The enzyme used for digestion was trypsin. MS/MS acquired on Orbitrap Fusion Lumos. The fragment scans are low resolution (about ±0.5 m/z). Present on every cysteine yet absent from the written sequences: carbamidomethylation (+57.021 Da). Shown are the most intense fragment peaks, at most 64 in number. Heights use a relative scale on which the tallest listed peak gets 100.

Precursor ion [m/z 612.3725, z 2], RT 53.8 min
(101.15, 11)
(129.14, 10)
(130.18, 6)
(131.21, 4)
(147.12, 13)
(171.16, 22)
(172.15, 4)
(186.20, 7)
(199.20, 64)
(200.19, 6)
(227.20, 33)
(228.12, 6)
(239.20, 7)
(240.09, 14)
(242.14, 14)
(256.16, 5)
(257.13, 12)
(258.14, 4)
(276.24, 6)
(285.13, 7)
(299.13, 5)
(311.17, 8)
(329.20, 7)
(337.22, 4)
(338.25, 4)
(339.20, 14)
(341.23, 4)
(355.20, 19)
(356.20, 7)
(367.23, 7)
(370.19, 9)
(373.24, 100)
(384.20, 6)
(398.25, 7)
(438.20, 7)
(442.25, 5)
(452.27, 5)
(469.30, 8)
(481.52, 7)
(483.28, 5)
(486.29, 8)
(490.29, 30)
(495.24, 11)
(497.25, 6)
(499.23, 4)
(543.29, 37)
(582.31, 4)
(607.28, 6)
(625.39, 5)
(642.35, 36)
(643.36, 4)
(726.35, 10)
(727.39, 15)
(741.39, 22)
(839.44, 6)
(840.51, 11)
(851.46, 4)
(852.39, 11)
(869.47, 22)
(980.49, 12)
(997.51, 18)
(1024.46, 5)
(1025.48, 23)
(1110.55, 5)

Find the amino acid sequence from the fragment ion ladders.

From precursor m/z 612.3725 and charge 2+, the neutral mass comes to 1222.730 Da.

We read the y series from the C-terminus, starting from water plus a proton (19.018):
y1 147.12: +128.10 = K/Q
y2 276.24: +129.12 = E
y3 373.24: +97.00 = P
y4 486.29: +113.05 = L/I
y5 543.29: +57.00 = G
y6 642.35: +99.06 = V
y7 741.39: +99.04 = V
y8 869.47: +128.08 = K/Q
y9 997.51: +128.04 = K/Q
y10 1110.55: +113.04 = L/I
Gap between the last y ion and the whole peptide (MH+): 113.19 = L/I

We read the b series from the N-terminus, starting from a proton (1.007):
b2 227.20: +226.19 = a gap (could be E + P, or L/I + L/I, in either order)
b3 355.20: +128.00 = K/Q
b4 483.28: +128.08 = K/Q
b5 582.31: +99.03 = V

The match is the peptide ILQQVVGLPEK. Its calculated mass is 1222.729 Da. Telling L from I or K from Q takes more than these masses.

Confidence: 99%
Peak labels:
373.24 y3
199.20 a2
543.29 y5
642.35 y6
227.20 b2
490.29 y9-H2O++
869.47 y8
741.39 y7
355.20 b3
997.51 y9
147.12 y1
980.49 y9-NH3
852.39 y8-NH3
129.14 y1-H2O
469.30 y4-NH3
486.29 y4
276.24 y2
625.39 y6-NH3
483.28 b4
1110.55 y10
338.25 b3-NH3
499.23 y9++
582.31 b5
337.22 b3-H2O
643.36 y6 M+1